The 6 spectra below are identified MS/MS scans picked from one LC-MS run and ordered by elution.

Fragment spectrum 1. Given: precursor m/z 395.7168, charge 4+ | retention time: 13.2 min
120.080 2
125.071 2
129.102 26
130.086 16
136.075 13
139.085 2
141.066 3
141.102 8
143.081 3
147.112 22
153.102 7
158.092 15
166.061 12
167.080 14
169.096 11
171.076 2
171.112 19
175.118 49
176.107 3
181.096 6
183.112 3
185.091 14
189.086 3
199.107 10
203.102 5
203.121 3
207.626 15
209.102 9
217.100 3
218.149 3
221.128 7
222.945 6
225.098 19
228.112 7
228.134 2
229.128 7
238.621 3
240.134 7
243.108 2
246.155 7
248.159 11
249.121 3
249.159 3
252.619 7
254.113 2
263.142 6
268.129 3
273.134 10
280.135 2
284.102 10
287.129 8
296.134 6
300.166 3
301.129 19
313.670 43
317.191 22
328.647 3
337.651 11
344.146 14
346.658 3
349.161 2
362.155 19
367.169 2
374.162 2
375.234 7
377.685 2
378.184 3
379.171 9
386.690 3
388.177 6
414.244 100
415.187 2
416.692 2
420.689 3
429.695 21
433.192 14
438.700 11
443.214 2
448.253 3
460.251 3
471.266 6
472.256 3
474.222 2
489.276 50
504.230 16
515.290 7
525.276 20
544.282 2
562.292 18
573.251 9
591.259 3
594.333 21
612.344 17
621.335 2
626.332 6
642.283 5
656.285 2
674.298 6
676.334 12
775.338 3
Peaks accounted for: 489.276 [y4] | 175.118 [y1] | 313.670 [y5++] | 158.092 [y1-NH3] | 375.234 [y3] | 471.266 [y4-H2O] | 626.332 [y5] | 228.134 [b2]
What it could be: {"VQLQGLDLSHNSLR": "90%"}
Further peaks fit a co-eluting peptide: SHHAASTTTAPTPAAR (4+, m/z 394.95): 225.098 [b2] | 246.155 [y2] | 317.191 [y3] | 362.155 [b3] | 414.244 [y4] | 433.192 [b4] | 504.230 [b5] | 515.290 [y5] | 591.259 [b6] | 612.344 [y6]

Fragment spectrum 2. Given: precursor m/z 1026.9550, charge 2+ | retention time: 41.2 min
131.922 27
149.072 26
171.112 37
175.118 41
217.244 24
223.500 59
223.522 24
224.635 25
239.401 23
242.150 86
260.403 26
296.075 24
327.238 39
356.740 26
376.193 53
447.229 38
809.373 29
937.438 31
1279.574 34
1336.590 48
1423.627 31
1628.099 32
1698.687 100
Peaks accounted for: 1698.687 [y21] | 242.150 [b3] | 376.193 [y4] | 1336.590 [y18] | 175.118 [y1] | 447.229 [y5] | 171.112 [b2] | 1279.574 [y17] | 1423.627 [y19] | 937.438 [y11]
What it could be: {"LGAIC[+57.0215]DSGGGGGGGGAGSFAAGSGR": "90%"}

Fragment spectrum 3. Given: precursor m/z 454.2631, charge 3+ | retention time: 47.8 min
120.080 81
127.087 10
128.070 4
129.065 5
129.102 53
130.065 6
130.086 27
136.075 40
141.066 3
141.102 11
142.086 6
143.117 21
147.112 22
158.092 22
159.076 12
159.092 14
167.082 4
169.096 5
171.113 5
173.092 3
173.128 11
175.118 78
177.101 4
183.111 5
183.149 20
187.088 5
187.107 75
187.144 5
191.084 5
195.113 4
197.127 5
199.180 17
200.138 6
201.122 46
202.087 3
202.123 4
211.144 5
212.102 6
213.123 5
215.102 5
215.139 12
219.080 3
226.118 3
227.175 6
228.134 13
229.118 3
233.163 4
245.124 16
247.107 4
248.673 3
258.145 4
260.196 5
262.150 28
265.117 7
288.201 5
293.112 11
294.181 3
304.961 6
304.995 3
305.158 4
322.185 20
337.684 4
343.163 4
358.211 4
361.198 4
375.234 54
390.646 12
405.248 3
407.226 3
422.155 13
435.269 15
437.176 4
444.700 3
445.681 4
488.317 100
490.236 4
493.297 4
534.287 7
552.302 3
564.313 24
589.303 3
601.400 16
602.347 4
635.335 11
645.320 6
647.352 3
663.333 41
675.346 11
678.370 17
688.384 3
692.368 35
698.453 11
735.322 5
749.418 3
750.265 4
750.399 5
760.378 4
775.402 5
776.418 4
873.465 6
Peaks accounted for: 488.317 [y4] | 175.118 [y1] | 375.234 [y3] | 663.333 [b5] | 136.075 [imm. Y] | 262.150 [y2] | 158.092 [y1-NH3] | 245.124 [y2-NH3] | 601.400 [y5] | 422.155 [internal-YEE] | 635.335 [a5] | 698.453 [y6] | 534.287 [b4] | 645.320 [b5-H2O] | 873.465 [b7] | 760.378 [b6] | 358.211 [y3-NH3] | 405.248 [b3]
What it could be: {"KIYEEPIIISR": "99%"}

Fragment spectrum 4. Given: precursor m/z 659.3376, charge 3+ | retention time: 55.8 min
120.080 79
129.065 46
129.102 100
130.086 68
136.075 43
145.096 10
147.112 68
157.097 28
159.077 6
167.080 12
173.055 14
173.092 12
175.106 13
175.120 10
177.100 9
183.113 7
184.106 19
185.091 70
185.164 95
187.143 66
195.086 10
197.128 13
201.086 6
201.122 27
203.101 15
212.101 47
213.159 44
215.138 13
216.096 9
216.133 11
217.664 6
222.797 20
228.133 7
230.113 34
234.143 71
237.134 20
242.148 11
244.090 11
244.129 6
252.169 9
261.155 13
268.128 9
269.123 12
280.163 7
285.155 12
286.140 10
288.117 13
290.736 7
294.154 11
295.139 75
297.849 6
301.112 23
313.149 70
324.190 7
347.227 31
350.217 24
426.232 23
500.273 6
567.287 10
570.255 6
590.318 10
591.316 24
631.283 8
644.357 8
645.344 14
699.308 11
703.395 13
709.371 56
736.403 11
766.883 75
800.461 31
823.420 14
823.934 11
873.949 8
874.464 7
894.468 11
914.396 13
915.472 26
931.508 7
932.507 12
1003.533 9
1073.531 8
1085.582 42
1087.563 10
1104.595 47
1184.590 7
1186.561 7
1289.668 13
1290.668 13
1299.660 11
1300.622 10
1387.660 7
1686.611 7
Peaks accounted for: 129.102 [y1-H2O] | 120.080 [imm. F] | 766.883 [y15++] | 234.143 [y2] | 313.149 [b4-H2O] | 147.112 [y1] | 130.086 [y1-NH3] | 709.371 [y14++] | 212.101 [b3-H2O] | 129.065 [b2] | 1085.582 [y10] | 230.113 [b3] | 347.227 [y3] | 800.461 [y7] | 426.232 [b5-H2O] | 301.112 [internal-DGAG] | 645.344 [y12++] | 823.420 [y16++] | 1290.668 [y12 isotope] | 1289.668 [y12] | 244.090 [internal-DGA] | 216.133 [y2-H2O] | 286.140 [internal-IDG] | 644.357 [y6] | 873.949 [y17++]
What it could be: {"GATTIDGAGFGIDRPAELSK": "99%"}

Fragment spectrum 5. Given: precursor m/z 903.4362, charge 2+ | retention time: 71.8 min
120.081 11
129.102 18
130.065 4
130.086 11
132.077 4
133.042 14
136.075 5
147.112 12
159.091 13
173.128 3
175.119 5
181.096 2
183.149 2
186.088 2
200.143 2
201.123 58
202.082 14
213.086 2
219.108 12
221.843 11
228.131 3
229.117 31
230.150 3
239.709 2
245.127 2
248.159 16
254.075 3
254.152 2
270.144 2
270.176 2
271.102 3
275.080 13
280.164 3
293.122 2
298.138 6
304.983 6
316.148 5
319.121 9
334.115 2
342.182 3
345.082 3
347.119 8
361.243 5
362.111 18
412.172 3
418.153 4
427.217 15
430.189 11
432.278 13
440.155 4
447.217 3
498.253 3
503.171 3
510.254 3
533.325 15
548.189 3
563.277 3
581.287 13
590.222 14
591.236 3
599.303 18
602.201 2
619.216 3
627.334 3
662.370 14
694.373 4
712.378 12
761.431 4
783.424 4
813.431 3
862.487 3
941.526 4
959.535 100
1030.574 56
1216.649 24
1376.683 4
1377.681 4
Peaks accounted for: 959.535 [y9] | 201.123 [a2] | 1030.574 [y10] | 229.117 [b2] | 1216.649 [y11] | 599.303 [internal-PTVETA] | 362.111 [internal-SNC[+57.0215]] | 129.102 [y1-H2O] | 248.159 [y2] | 427.217 [internal-PTVE] | 533.325 [y5] | 590.222 [b5] | 202.082 [internal-SN] | 133.042 [imm. C(cam)] | 662.370 [y6] | 432.278 [y4] | 159.091 [imm. W] | 275.080 [internal-NC[+57.0215]] | 147.112 [y1] | 430.189 [b4] | 130.086 [y1-NH3] | 298.138 [b3-H2O] | 361.243 [y3] | 316.148 [b3] | 418.153 [internal-C[+57.0215]WA] | 1377.681 [y12 isotope] | 1376.683 [y12] | 941.526 [y9-H2O] | 761.431 [y7] | 548.189 [internal-SNC[+57.0215]W] | 230.150 [y2-H2O] | 862.487 [y8] | 270.144 [internal-APT]
What it could be: {"DISNC[+57.0215]WAPTVETAITK": "99%"}

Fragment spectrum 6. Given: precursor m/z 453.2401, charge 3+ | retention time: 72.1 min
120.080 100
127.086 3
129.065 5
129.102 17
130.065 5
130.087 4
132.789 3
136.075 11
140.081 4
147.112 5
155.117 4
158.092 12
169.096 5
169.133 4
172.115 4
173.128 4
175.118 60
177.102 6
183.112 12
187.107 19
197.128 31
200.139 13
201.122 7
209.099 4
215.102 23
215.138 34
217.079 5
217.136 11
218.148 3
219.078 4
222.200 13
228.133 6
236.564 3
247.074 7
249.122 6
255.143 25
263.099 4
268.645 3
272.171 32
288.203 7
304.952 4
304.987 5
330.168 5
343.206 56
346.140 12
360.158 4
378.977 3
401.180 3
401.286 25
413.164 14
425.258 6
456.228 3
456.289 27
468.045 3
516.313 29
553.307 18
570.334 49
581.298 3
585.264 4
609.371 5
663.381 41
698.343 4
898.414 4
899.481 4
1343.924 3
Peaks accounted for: 175.118 [y1] | 343.206 [y3] | 570.334 [y5] | 272.171 [y2] | 456.289 [y4] | 255.143 [y2-NH3] | 215.102 [b2] | 187.107 [a2] | 553.307 [y5-NH3] | 346.140 [b3] | 158.092 [y1-NH3] | 899.481 [y8] | 360.158 [internal-DML]
What it could be: {"VDMLSEINIAPR": "99%"}

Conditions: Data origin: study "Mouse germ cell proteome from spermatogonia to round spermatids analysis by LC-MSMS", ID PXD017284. Organism(s): Mus musculus. Recorded for this sample: material: male germ cells; fraction: fraction 2. Proteins were digested with trypsin. The mass spectrometer used was Q Exactive HF, with HCD as the fragmentation method.